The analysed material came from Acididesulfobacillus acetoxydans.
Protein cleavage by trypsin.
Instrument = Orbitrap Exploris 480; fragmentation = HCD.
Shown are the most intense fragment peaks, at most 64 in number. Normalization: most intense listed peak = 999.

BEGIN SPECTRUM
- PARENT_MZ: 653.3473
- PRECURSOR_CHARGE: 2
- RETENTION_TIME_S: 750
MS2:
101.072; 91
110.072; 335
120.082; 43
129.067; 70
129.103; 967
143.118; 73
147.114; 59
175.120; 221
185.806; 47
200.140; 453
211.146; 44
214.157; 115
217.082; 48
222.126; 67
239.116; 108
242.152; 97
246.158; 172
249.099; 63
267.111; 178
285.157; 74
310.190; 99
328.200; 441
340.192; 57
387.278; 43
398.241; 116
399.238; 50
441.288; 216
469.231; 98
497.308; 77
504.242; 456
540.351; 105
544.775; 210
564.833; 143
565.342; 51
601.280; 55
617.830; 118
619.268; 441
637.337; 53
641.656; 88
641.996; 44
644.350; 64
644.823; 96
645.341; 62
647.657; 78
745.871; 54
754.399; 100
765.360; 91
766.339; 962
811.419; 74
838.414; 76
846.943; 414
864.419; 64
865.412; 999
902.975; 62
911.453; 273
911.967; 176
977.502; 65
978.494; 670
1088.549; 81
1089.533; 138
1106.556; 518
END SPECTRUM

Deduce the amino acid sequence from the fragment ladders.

The precursor's neutral mass is 1304.680 Da, given m/z 653.3473 and charge 2+.

y ions read from the C-terminal end; the starting point is water plus a proton (19.018):
y1 175.120: +156.102 = R
y2 246.158: +71.038 = A
y4 504.242: +258.084 = possibly E + E
y5 619.268: +115.026 = possibly D
y6 766.339: +147.071 = F
y7 865.412: +99.073 = V
y8 978.494: +113.082 = L/I
y9 1106.556: +128.062 = Q
Delta (MH+ - last y): 199.13 = perhaps A + K (order unknown)

Starting from a proton (1.007), the b series reads from the N-terminus:
b2 200.140: +199.133 = perhaps A + K (order unknown)
b3 328.200: +128.060 = Q
b4 441.288: +113.088 = L/I
b5 540.351: +99.063 = V

That gives <gap 199.133>QLVF<gap 115.026><gap 258.084>AR; these steps do not settle the rest. I and L are not distinguished.

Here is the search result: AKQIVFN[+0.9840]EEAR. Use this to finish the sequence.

The gap of 199.133 is AK, calculated 199.132.
The gap of 115.026 is N[+0.9840], calculated 115.027.
The gap of 258.084 is EE, calculated 258.085.
The peptide's calculated mass is 1304.672 Da.

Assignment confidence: 99%
Annotated peaks: {"Imm-Q": 101.072, "Imm-F": 120.082, "y1": 175.120, "b2": 200.140, "internal-QI-CO": 214.157, "internal-QI": 242.152, "y2": 246.158, "b3-H2O": 310.190, "b3": 328.200, "b4": 441.288, "y4": 504.242, "b5": 540.351, "y9-H2O^2": 544.775, "y10^2": 617.830, "y5": 619.268, "precursor-H2O^2": 644.350, "precursor-NH3^2": 644.823, "y6": 766.339, "y7": 865.412, "y8": 978.494, "y9-H2O": 1088.549, "y9-NH3": 1089.533, "y9": 1106.556}